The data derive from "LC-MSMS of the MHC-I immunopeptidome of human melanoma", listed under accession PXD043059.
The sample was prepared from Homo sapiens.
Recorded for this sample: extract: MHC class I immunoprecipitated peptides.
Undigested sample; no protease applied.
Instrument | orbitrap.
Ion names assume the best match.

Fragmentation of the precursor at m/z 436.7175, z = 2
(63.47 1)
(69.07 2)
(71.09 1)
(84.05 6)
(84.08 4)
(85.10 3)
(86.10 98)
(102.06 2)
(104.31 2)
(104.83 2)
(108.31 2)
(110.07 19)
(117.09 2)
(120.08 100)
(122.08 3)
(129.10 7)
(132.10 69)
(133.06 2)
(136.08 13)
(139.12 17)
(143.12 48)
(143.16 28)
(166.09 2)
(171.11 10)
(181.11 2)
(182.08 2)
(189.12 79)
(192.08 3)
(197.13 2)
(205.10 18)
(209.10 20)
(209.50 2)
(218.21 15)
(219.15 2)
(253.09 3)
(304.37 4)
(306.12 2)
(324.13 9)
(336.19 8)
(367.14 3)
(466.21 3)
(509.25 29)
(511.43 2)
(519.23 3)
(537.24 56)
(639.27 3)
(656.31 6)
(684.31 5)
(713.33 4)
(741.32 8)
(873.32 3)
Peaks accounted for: 132.10 y1, 189.12 y2, 336.19 y3, 209.10 b2, 324.13 b3, 537.24 b6, 684.31 b7, 171.11 y2-H2O, 306.12 b3-H2O, 519.23 b6-H2O, 181.11 a2, 509.25 a6, 656.31 a7, 205.10 int(FG), 253.09 int(HD), 367.14 int(HDGG), 86.10 L/I immonium, 110.07 H immonium, 120.08 F immonium
Candidate: AHDGGVFGL - near certain, 99%
Mods: none | Chemical formula: C39H57N11O12 | Error: +1.9 ppm | Matched intensity: 73% | Cleavages seen: 5 of 8 | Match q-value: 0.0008 | Protein: Echinoderm microtubule-associated protein-like 2 (EML2, O95834) | Order not fixed by the main ion series: A1-H2, G4-V6